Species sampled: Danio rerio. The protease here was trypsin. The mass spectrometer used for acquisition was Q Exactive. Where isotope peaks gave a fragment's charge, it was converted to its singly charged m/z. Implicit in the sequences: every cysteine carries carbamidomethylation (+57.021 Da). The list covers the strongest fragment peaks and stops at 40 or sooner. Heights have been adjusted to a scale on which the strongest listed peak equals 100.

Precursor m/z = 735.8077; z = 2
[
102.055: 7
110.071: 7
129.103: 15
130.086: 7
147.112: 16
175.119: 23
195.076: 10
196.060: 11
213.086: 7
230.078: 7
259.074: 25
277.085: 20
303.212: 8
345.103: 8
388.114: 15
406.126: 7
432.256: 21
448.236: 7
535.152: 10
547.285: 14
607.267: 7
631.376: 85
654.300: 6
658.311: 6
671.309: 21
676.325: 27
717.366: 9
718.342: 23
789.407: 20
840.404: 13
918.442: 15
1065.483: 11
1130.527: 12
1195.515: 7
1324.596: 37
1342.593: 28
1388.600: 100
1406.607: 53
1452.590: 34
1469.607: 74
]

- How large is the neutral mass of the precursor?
  From (m/z − 1.00728) × 2 we get 1469.601 Da.

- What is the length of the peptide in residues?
  11 residues.

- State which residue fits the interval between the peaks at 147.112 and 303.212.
  A residue mass of 156.101, that of arginine (R), matches the observed gap of 156.100.

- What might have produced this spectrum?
  EM[+15.9949]EM[+15.9949]ELEDERK
Match confidence: 99%
Close rivals: none close

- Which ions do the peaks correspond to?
  147.112 is y1; 303.212 is y2; 432.256 is y3; 547.285 is y4; 676.325 is y5; 789.407 is y6; 918.442 is y7; 1065.483 is y8; 277.085 is b2; 406.126 is b3; 129.103 is y1-H2O; 130.086 is y1-NH3; 658.311 is y5-H2O; 1130.527 is y9-CH4SO; 213.086 is b2-CH4SO; 259.074 is b2-H2O; 388.114 is b3-H2O; 535.152 is b4-H2O; 102.055 is a1

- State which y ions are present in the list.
  y1, y2, y3, y4, y5, y6, y7 and y8.

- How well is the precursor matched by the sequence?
  The m/z should be 735.8080 in theory, so the error is -0.4 ppm.

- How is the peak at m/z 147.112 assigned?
  Peak m/z 147.112 -> y1: the last residue (K), charge 1+.